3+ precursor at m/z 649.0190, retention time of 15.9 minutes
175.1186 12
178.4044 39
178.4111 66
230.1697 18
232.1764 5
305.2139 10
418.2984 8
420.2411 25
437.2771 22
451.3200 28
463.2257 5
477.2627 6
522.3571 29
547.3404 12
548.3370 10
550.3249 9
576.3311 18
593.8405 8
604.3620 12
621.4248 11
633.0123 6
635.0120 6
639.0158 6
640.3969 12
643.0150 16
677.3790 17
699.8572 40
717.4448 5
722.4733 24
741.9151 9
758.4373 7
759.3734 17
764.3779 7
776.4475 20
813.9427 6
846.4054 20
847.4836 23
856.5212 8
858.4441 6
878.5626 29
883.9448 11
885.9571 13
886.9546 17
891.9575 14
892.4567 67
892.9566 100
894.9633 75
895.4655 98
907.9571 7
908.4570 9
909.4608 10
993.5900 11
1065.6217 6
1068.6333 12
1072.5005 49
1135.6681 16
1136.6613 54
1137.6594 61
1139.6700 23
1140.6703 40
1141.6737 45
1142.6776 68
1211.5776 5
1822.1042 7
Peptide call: [TMTpro]-LEGIRPESPAQGSGSR (prob. 99%)
Elemental formula: C75[13C]7H138N24[15N]2O28 | Matched intensity: 19% | Observed mass: 1944.035 Da
Fragment annotation:
175.1186  y1
305.2139  tag ion
418.2984  b1
437.2771  b5 2+
463.2257  y5
547.3404  b2
550.3249  b7 2+
593.8405  b8 2+
604.3620  b3
643.0150  precursor-H2O 3+
699.8572  y14 2+
717.4448  b4
741.9151  b11 2+
759.3734  y8
764.3779  y15 2+
813.9427  b13 2+
846.4054  y9
856.5212  b5-NH3
1072.5005  y11
1211.5776  y12-NH3

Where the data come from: Derived from Homo sapiens. Experimental condition: strain: HCT116; material: cell lysate; extract: soluble fraction after 48-58 °C heat gradient; multiplexed treatments: water control, O-acetyl-ADP-ribose, ADP-ribose, nicotinamide, NAD, AMP (1 mM each). The peptides come from proteins digested with trypsin. Which instrument and fragmentation? Orbitrap Fusion Lumos and HCD.